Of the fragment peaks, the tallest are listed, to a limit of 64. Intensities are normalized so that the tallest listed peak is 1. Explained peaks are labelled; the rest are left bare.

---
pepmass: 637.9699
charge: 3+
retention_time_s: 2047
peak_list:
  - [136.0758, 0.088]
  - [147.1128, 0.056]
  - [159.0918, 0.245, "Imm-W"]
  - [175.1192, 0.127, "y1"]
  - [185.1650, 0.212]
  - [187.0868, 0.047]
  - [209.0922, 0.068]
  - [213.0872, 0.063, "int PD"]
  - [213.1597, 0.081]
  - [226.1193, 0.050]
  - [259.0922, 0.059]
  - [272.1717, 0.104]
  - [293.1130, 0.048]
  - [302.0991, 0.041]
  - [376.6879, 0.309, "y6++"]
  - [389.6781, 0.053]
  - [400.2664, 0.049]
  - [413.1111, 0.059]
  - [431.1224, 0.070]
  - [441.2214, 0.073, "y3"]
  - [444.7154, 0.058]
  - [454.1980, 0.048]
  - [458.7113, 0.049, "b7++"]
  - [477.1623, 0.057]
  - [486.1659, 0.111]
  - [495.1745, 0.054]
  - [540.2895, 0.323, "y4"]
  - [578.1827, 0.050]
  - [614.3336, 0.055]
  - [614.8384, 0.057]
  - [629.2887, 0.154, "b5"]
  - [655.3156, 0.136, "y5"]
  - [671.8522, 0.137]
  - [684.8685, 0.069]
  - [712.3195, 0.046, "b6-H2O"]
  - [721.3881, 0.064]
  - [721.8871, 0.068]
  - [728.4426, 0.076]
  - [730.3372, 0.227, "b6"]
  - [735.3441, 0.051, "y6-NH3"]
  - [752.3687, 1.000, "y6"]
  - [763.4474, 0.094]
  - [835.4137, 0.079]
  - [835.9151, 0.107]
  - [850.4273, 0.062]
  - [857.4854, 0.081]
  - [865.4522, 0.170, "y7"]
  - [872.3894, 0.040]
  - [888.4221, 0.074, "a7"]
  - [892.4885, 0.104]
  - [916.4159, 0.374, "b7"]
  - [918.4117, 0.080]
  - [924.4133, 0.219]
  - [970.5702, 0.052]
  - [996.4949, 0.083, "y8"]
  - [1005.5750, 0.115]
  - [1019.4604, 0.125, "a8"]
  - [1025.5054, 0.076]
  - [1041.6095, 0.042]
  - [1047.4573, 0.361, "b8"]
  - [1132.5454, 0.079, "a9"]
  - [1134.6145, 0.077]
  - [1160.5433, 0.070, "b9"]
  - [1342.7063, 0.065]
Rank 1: LRDEDTWMLPDVHER - near certain, 99%
Modifications: none | Monoisotopic mass: 1910.8945 Da | Intensity explained: 56% | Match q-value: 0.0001 | Species: Mus musculus | Observed mass: 1910.888 Da | Order not shown by the fragments: L1-D5, H13-E14

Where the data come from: The sample comes from Mus musculus. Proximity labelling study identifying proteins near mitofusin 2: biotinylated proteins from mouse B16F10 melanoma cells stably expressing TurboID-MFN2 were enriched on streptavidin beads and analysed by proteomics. The sample: strain: B16F10; material: cells; genotype: stable expression of TurboID-MFN2; extract: streptavidin pull-down of biotinylated proteins. Proteins were cut into peptides with trypsin. Spectra were recorded on Q Exactive using HCD fragmentation.